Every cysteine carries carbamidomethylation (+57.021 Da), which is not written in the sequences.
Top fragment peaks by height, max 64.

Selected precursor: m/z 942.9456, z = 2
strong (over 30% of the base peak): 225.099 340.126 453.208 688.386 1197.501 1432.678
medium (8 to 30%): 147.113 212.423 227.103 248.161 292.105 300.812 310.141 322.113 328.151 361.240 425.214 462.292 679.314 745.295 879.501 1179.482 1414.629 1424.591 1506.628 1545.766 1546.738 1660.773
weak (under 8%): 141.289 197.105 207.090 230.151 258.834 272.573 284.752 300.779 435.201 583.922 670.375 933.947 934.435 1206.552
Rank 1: HSDLPETNTSDPETLTK
Confidence: 99%
Next best: n/a
PTMs: none
Elemental formula: C78H125N21O33
Monoisotopic mass: 1883.8749 Da
Precursor mass error: +0.9 ppm
Intensity explained: 83%
Bond coverage: 8 of 16
Neutral mass: 1883.877 Da
Assigned peaks:
147.113,y1
197.105,a2
207.090,b2-H2O
225.099,b2
227.103,int. PE
230.151,y2-H2O
248.161,y2
310.141,int. PET-H2O
322.113,b3-H2O
328.151,int. PET
340.126,b3
361.240,y3
425.214,a4
435.201,b4-H2O
453.208,b4
462.292,y4
670.375,y6-H2O
688.386,y6
933.947,precursor-H2O^2+
934.435,precursor-NH3^2+
1179.482,b11-H2O
1197.501,b11
1432.678,y13
1506.628,b14-H2O
1545.766,y14
1660.773,y15

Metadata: The sample material stems from Rattus norvegicus. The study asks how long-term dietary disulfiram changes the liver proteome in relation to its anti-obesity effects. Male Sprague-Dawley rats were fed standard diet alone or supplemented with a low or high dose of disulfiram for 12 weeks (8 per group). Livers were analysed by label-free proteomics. Experimental condition: strain: Sprague-Dawley; material: liver; treatment: none (standard diet alone); dose: 0 mg/kg body weight; medium: standard diet; time: 12 weeks. Digestion: trypsin. Measured on Q Exactive (HCD).